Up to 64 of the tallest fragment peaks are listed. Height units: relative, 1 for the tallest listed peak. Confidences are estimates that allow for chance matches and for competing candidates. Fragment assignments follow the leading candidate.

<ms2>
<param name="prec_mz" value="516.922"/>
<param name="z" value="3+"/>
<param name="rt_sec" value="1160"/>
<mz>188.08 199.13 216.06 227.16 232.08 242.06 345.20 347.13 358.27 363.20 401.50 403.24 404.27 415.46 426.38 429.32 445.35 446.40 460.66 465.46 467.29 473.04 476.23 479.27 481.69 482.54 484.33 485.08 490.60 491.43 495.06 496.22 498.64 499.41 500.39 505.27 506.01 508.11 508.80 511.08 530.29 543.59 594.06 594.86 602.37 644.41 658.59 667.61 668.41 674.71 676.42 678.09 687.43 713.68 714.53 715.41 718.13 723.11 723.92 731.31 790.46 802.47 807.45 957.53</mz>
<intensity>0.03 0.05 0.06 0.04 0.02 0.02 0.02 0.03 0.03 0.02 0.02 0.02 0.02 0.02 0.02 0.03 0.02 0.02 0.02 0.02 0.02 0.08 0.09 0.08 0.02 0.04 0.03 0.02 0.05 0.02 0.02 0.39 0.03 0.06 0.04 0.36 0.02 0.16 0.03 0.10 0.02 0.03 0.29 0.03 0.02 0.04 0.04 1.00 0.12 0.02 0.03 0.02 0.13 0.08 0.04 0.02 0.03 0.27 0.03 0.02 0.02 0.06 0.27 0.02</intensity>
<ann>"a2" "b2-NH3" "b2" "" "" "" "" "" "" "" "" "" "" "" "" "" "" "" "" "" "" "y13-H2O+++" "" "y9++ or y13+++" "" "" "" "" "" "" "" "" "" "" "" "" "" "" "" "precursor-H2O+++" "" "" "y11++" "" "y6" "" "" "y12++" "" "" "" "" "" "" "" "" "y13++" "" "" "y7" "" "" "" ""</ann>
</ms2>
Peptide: NTFTKPEEAKPEAS, probability 0.99
Formula: C67H105N17O25 | Calculated monoisotopic mass: 1547.7468 Da | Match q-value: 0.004 | Precursor neutral mass: 1547.744 Da | Order taken from the database: T4-E7, A9-S14

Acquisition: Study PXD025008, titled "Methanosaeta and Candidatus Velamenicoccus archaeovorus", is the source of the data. Differential ultracentrifugation (10 000 S and 100 S), protein extraction, SDS-PAGE with 10 slices per lane, in-gel trypsin digestion, C18 ZipTip cleanup, Easy-nLC II nano-HPLC with LTQ Orbitrap Velos MS/MS. Experimental condition: run type: fraction series; organism: Methanosaeta and Candidatus Velamenicoccus archaeovorus (enrichment culture); material: cells; medium: methanogenic medium with limonene as carbon source; fraction: gel slice 10. Digestion protease: trypsin. Which instrument and fragmentation? LTQ Orbitrap Velos and CID. Low-resolution MS/MS; allow 0.5 m/z on fragment masses.